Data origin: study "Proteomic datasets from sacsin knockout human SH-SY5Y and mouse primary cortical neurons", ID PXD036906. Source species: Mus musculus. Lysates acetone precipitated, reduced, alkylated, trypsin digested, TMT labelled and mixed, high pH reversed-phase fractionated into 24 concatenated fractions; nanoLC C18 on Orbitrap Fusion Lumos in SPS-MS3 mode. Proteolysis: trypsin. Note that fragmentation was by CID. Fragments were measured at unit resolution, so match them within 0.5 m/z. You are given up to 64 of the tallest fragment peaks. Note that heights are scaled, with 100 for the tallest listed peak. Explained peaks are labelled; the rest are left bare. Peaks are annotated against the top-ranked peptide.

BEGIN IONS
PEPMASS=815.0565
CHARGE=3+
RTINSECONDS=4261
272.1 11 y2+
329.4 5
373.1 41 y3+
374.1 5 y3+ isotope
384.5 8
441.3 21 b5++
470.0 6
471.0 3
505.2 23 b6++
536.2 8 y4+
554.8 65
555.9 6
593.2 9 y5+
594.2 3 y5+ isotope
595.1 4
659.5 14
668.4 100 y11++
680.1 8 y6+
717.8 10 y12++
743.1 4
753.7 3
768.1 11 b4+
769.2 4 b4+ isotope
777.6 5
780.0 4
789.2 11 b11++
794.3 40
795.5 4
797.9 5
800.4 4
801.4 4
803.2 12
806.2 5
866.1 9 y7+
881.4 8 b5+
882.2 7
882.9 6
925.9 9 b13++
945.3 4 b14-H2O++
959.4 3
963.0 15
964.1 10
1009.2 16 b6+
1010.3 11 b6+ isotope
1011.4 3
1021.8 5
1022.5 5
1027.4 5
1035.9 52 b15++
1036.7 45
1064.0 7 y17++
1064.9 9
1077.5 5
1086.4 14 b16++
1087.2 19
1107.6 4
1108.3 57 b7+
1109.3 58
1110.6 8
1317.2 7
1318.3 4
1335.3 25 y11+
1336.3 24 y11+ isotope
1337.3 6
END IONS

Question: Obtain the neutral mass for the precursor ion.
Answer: Multiplying (m/z − 1.00728) by 3 gives a neutral mass of 2442.148 Da.

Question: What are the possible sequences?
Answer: (+229.16)-SC(+57.02)QYLQVPQDEWSGYTPR, confident

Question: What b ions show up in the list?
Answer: b4, b5, b6, b7, b11, b13, b15 and b16.

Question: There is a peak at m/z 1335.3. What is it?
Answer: The signal at m/z 1335.3 is annotated y11+: the last 11 residues (PQDEWSGYTPR), charge 1+.